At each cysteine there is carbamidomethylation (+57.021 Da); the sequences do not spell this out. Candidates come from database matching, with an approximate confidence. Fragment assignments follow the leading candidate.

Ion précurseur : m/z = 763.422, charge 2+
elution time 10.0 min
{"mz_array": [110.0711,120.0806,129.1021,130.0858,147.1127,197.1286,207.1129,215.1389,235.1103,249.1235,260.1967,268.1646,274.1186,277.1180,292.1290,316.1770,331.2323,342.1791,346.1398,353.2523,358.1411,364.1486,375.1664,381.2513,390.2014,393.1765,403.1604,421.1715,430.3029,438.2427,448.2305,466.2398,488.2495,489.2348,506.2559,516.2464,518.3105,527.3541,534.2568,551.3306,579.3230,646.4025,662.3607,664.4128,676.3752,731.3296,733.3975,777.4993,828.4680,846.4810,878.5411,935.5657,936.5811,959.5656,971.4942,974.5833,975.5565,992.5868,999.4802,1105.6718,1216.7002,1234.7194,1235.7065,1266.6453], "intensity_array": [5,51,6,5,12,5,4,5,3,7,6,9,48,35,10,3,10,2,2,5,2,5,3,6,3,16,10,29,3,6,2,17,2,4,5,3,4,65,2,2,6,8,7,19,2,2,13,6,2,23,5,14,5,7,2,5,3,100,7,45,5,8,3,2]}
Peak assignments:
110.0711 immonium H
120.0806 immonium F
129.1021 y1-H2O
130.0858 y1-NH3
147.1127 y1
197.1286 PV internal
215.1389 TI internal
249.1235 FE-CO internal
260.1967 y2
268.1646 PVA internal
274.1186 b3-H2O
277.1180 FE internal
292.1290 b3
331.2323 y3
346.1398 SFE-H2O internal
364.1486 SFE internal
381.2513 PVAI internal
390.2014 FEI internal
393.1765 a4
403.1604 b4-H2O
421.1715 b4
430.3029 y4
516.2464 b5-H2O
527.3541 y5
534.2568 b5
664.4128 y6
731.3296 b8-H2O
777.4993 y7
878.5411 y8
935.5657 y9
971.4942 a10
974.5833 y10-H2O
975.5565 y10-NH3
992.5868 y10
999.4802 b10
1105.6718 y11
1216.7002 y12-H2O
1234.7194 y12
1266.6453 b13
Putative peptide: GSFEIGGTIHPVAIK, probability 0.99
Modified residues: none | Molecular formula: C70H112N18O20 | Monoisotopic mass: 1524.8300 Da | Matched intensity: 80% | Bond coverage: 12 of 14 | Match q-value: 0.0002

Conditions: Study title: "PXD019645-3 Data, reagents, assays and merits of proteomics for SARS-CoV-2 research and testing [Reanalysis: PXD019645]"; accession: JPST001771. Experimental condition: material: cells. Cleavage enzyme: trypsin. Recorded on Orbitrap Fusion Lumos.